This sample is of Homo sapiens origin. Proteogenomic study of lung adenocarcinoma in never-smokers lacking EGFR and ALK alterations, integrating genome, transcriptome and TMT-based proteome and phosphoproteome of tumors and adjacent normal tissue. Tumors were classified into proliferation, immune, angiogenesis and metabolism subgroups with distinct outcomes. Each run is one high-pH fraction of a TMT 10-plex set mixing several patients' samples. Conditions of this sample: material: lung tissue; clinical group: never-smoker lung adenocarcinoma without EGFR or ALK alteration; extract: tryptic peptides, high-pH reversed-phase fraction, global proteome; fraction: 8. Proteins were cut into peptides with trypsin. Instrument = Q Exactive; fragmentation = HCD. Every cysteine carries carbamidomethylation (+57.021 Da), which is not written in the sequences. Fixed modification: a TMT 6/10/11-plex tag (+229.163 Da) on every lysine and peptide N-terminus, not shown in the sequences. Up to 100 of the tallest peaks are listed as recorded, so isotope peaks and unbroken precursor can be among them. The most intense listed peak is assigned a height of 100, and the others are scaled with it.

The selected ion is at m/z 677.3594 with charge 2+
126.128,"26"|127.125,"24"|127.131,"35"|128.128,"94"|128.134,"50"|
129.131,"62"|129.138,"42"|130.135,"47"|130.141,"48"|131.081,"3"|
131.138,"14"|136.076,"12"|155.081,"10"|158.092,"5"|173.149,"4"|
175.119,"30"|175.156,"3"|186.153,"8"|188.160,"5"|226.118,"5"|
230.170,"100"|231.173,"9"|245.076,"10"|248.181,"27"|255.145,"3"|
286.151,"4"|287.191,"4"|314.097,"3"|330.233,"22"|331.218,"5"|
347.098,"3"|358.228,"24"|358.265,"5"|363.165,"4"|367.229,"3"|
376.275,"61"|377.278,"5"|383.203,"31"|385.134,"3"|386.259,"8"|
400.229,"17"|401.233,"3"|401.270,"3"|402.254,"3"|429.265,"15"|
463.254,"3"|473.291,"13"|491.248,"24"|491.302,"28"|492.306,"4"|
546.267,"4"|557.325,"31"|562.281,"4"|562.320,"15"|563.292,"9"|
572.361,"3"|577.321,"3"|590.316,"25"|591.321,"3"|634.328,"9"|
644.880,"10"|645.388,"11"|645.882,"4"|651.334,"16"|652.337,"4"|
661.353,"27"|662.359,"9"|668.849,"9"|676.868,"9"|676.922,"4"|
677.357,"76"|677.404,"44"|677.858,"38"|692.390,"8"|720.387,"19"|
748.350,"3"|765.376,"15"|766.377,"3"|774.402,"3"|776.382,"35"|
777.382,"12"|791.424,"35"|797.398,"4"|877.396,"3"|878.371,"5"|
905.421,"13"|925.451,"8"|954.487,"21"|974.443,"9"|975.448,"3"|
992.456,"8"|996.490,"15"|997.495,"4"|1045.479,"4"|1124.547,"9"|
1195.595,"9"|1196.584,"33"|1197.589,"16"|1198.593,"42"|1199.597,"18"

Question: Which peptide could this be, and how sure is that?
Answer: {"QAQYAYPGAR": "high"}

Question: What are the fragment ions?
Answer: 175.119 [y(1)], 400.229 [y(4)], 563.292 [y(5)], 634.328 [y(6)], 797.398 [y(7)], 925.451 [y(8)], 996.490 [y(9)], 358.228 [b(1)], 429.265 [b(2)], 557.325 [b(3)], 720.387 [b(4)], 791.424 [b(5)], 954.487 [b(6)], 158.092 [y(1)-NH3], 286.151 [y(3)-NH3], 383.203 [y(4)-NH3], 546.267 [y(5)-NH3], 774.402 [b(5)-NH3], 330.233 [a(1)], 401.270 [a(2)], 692.390 [a(4)], 668.849 [parent-NH3²⁺], 677.357 [parent²⁺], 226.118 [internal PGA], 363.165 [internal AQY], 136.076 [Y immonium], 230.170 [whole tag], 126.128 [reporter], 127.125 [reporter], 127.131 [reporter], 128.128 [reporter], 128.134 [reporter], 129.131 [reporter], 129.138 [reporter], 130.135 [reporter], 130.141 [reporter], 131.138 [reporter], 231.173 [whole tag iso1], 401.233 [y(4) iso1], 677.858 [parent²⁺ iso1], 997.495 [y(9) iso1]

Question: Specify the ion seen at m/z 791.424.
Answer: mz=791.424; ion=b(5); description=the first 5 residues (QAQYA), charge 1+

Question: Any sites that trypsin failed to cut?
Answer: There are none.

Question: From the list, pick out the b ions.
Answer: b1, b2, b3, b4, b5 and b6.

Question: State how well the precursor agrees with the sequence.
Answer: Against the calculated m/z of 677.3593, the error is +0.2 ppm.